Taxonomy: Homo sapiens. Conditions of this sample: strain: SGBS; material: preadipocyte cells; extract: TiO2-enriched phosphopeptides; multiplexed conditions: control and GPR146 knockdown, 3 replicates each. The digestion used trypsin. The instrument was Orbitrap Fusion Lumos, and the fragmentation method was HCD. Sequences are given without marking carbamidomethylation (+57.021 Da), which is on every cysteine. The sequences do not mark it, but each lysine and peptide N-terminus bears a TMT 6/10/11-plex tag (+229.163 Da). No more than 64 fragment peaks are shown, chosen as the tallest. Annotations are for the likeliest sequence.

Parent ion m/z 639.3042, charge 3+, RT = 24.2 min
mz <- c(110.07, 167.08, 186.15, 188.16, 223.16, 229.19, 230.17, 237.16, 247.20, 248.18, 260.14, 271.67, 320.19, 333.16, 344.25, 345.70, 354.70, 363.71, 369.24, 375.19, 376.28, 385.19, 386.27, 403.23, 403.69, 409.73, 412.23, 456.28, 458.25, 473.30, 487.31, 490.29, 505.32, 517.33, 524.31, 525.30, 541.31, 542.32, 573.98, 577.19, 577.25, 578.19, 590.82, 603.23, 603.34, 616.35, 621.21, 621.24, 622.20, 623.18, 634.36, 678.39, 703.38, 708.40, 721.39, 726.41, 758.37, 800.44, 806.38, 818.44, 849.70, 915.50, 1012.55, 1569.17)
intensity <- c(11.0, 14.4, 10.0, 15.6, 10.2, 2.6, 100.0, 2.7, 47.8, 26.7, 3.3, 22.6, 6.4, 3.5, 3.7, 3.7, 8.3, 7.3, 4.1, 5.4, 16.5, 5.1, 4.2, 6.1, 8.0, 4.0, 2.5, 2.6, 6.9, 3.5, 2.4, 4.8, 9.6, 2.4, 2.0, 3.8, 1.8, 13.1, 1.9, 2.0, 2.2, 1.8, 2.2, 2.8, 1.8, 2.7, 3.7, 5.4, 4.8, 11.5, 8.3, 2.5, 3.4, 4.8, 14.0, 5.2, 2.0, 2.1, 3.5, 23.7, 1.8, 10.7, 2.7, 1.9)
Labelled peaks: 230.17 whole tag, 818.44 y5, 271.67 b3-98^2, 376.28 y1, 721.39 y4, 542.32 b3-98, 915.50 y6, 505.32 y2, 634.36 y3, 403.69 b5-98^2, 458.25 y6^2, 320.19 b4-98^2, 386.27 b1, 409.73 y5^2, 806.38 b5-98, 473.30 b2, 703.38 y4-18, 237.16 b2^2, 1012.55 y7, 616.35 y3-18, 456.28 b2-17, 487.31 y2-18, 800.44 y5-18
Peptide candidates:
1. RSS[Phospho]PS[Phospho]PPPSEEK (firm)
PTMs: phosphorylation on S3 and phosphorylation on S5; Molecular formula: C70[13C]8H130N18[15N]2O31P2; Calculated monoisotopic mass: 1914.8895 Da; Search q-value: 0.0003; Species: Homo sapiens; Stretches of unproven order: S3-S5